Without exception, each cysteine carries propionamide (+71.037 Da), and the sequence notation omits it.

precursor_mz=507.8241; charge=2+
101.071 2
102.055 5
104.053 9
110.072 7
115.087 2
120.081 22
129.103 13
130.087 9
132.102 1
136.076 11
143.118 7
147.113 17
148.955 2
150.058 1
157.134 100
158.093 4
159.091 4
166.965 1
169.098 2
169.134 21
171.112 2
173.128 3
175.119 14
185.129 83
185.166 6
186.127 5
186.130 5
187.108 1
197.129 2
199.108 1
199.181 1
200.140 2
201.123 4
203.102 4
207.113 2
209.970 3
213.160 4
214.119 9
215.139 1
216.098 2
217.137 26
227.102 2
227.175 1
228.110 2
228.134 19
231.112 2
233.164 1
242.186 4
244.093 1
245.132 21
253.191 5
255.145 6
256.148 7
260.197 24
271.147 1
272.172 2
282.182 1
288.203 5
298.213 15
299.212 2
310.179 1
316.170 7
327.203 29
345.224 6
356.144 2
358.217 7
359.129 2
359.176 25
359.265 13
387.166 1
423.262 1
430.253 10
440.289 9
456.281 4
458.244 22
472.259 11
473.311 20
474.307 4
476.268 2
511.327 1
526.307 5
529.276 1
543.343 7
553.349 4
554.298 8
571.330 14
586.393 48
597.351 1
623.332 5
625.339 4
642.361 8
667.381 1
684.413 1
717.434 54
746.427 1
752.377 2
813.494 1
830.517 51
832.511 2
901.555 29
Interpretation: LALMLNVLK
Confidence: almost certain
Calculated mass: 1013.6307 Da
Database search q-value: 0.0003
Observed mass: 1013.634 Da
Residues the ladder does not order: none
Identified fragments:
147.11 y1
260.20 y2
359.27 y3
473.31 y4
586.39 y5
717.43 y6
830.52 y7
901.56 y8
185.13 b2
298.21 b3
129.10 y1-18
130.09 y1-17
242.19 y2-18
456.28 y4-17
813.49 y7-17
157.13 a2
185.17 int VL-28
200.14 int LN-28
213.16 int VL
214.12 int NV
217.14 int LM-28
228.13 int LN
245.13 int LM
316.17 int ALM
327.20 int LNV
358.22 int LML
359.18 int MLN
440.29 int LNVL
458.24 int MLNV
472.26 int LMLN
104.05 imm. M

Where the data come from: The protease used was trypsin. The instrument in this experiment was Q Exactive.